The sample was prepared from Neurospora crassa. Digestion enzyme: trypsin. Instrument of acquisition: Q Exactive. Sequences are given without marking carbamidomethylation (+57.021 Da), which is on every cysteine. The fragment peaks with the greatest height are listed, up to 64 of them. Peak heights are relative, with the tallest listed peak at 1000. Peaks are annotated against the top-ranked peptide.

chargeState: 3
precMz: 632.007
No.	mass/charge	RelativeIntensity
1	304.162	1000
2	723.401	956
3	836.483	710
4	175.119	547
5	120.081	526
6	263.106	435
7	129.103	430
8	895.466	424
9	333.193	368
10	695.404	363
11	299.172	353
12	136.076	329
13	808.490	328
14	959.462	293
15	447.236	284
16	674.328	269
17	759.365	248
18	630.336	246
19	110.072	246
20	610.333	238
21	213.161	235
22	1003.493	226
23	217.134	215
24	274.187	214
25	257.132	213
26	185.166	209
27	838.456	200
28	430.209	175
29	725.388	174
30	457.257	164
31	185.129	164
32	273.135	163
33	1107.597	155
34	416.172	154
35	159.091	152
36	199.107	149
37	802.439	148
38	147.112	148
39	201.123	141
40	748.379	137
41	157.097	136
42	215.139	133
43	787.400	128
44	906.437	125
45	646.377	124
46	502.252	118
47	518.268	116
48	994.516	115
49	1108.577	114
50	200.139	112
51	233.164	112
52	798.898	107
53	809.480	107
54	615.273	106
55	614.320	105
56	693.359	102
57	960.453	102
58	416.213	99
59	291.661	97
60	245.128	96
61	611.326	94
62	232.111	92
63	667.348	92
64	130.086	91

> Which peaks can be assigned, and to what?
| m/z | ion |
|---|---|
| 263.106 | y2 +PM(ox) |
| 674.328 | y6 |
| 959.462 | y9 +GDI |
| 416.213 | b3 +CVR |
| 257.132 | b4++ +P |
| 723.401 | b6 +PI |
| 836.483 | b7 +I |
| 1107.597 | b10 +VGD |
| 199.107 | y2-CH4SO |
| 610.333 | y6-CH4SO |
| 895.466 | y9-CH4SO |
| 232.111 | a2 |
| 695.404 | a6 |
| 808.490 | a7 |

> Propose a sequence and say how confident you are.
CVRPPIIVGDISRPAPM(ox) (prob. 99%)

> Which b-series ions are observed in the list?
b3, b4, b6, b7 and b10.

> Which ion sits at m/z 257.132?
m/z 257.132 = b4++; the first 4 residues (CVRP), charge 2+.